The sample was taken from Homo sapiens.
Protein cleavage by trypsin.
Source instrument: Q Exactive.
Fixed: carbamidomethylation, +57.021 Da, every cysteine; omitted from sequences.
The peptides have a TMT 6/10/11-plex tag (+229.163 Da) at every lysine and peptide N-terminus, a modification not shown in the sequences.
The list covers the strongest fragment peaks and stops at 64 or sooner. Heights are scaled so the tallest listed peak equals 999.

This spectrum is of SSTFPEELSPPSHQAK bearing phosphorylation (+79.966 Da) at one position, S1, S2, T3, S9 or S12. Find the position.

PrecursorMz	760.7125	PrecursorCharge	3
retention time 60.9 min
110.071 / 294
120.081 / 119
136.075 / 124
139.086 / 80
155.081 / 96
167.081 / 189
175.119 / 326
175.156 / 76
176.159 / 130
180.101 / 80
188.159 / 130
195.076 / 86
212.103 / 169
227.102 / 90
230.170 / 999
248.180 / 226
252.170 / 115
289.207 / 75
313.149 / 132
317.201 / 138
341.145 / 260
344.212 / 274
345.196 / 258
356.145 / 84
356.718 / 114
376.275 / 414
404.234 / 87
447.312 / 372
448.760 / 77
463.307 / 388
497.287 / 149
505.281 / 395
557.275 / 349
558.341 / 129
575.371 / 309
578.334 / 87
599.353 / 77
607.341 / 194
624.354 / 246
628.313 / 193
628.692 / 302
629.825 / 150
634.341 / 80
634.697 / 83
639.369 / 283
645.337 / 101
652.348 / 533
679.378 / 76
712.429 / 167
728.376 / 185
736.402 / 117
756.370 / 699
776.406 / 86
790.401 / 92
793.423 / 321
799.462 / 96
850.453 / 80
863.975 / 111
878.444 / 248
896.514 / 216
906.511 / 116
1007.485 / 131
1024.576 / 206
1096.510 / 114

y(7)(2+) at 497.287, y(5) at 799.462 and y(6) at 896.514 can be matched with the modification on S9, but not with it on S12. The fragment evidence, b(3) at 505.281, b(4) at 652.348 and b(6) at 878.444, agrees with S9 but not with T3. Ion(s) b(3) at 505.281, b(4) at 652.348 and b(6) at 878.444: match for S9, no match for S2. The peptide is SSTFPEELS(ph)PPSHQAK, with the modification on S9.

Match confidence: high
Assigned peaks: 376.275 = y(1) | 447.312 = y(2) | 575.371 = y(3) | 712.429 = y(4) | 356.718 = y(4)(2+) | 799.462 = y(5) | 896.514 = y(6) | 448.760 = y(6)(2+) | 497.287 = y(7)(2+) | 317.201 = b(1) | 404.234 = b(2) | 505.281 = b(3) | 652.348 = b(4) | 878.444 = b(6) | 1007.485 = b(7) | 558.341 = y(3)-NH3 | 634.341 = b(4)-H2O | 289.207 = a(1) | 624.354 = a(4) | 850.453 = a(6) | 356.145 = int(PEE) | 110.071 = Imm-H | 120.081 = Imm-F | 230.170 = intact tag